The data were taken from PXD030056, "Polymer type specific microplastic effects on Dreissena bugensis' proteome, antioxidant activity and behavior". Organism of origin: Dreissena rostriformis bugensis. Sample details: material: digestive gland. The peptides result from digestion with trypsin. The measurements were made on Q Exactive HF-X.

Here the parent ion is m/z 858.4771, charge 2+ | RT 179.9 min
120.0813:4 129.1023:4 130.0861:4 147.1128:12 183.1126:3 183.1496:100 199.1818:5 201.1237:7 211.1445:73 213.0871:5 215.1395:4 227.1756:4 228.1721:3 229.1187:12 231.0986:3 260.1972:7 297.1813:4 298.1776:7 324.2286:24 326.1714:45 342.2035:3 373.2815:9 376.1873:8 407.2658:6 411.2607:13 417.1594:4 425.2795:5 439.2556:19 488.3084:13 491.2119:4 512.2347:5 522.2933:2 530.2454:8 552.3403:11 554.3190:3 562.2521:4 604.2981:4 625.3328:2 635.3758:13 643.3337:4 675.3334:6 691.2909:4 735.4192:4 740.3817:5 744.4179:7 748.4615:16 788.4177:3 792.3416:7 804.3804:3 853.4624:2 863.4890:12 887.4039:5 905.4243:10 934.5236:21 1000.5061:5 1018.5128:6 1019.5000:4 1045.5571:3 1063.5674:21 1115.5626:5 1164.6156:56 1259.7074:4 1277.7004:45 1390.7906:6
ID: unknown